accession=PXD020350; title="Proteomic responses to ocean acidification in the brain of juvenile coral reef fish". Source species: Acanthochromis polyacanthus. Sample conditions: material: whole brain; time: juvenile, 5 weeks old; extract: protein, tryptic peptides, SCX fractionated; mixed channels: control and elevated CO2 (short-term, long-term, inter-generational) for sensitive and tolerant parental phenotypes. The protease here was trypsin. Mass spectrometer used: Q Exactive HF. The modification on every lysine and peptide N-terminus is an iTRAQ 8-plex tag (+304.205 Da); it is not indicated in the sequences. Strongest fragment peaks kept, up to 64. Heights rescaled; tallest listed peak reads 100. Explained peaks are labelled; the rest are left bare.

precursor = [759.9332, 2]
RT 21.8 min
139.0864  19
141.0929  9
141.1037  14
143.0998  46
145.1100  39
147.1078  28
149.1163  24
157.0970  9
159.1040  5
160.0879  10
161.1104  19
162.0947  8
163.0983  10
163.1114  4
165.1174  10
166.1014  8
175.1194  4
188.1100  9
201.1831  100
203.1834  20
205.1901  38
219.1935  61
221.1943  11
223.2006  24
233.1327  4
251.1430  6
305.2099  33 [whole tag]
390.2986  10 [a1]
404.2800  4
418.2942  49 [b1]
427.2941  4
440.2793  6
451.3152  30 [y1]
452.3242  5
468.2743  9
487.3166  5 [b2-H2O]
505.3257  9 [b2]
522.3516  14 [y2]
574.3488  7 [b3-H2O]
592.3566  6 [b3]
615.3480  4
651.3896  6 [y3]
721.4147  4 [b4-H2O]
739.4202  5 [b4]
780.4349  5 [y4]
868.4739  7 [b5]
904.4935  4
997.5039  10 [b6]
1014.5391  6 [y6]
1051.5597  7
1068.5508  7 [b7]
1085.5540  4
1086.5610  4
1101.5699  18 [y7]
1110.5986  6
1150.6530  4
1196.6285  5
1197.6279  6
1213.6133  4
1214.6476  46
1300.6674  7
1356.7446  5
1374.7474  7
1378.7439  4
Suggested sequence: ISSFEEAK
Assignment confidence: 0.99
Alternative assignments: none in contention
Molecular formula: C54[13C]14H111N15[15N]2O21 | Calculated mass: 1517.8551 Da | Matched intensity: 25% | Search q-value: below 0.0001 | Neutral mass: 1517.852 Da | Residues the ladder does not order: none